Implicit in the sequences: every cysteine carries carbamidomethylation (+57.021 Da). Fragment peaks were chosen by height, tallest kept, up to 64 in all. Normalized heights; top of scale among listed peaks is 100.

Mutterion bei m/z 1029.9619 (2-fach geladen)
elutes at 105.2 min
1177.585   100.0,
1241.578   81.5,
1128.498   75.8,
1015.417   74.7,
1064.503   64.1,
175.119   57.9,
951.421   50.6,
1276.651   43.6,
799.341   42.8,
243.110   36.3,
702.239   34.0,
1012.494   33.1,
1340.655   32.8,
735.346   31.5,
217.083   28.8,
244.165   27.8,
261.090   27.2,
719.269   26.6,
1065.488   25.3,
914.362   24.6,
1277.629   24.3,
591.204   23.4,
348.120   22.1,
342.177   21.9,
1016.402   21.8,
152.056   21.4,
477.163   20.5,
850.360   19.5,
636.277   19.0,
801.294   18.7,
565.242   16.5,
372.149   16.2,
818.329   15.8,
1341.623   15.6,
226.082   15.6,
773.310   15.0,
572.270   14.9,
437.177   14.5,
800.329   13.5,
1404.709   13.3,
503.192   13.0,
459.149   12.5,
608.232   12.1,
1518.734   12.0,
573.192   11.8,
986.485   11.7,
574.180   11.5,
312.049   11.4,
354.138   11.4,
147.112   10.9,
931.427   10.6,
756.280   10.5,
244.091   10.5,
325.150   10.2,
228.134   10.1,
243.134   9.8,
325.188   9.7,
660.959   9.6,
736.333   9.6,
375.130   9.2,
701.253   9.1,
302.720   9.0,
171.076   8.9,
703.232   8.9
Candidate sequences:
- TDMENQVIITDYAQM[+15.9949]DR (0.99)
Modifications: oxidation on M15; Formula: C84H135N23O33S2; Intensity explained: 76%; Backbone bonds with an ion: 14 of 16; Source protein: T-complex protein 1 subunit delta (cct-4, P47208); Neutral mass: 2057.909 Da
Ion assignments: y1 175.12, b2 217.08, int EN-H2O 226.08, int QV 228.13, int NQ 243.11, int EN 244.09, int ME 261.09, int NQV 342.18, b3 348.12, int ENQ-H2O 354.14, int ENQ 372.15, int MEN 375.13, y3 437.18, b4-H2O 459.15, b4 477.16, int MENQ 503.19, y4 565.24, b5-H2O 573.19, b5-NH3 574.18, b5 591.20, y5 636.28, b6-H2O 701.25, b6-NH3 702.24, b6 719.27, y6-CH4SO 735.35, y6 799.34, b7-H2O 800.33, b7-NH3 801.29, b7 818.33, y7 914.36, b8 931.43, y8-CH4SO 951.42, y8 1015.42, y9-CH4SO 1064.50, y9 1128.50, y10-CH4SO 1177.59, y10 1241.58, y11-CH4SO 1276.65, y11 1340.66, y12-CH4SO 1404.71

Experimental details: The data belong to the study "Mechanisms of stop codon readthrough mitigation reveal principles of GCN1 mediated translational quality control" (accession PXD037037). Organisms in this study: Caenorhabditis elegans and Homo sapiens. Enzyme: trypsin. Run on Q Exactive HF, fragmented with HCD.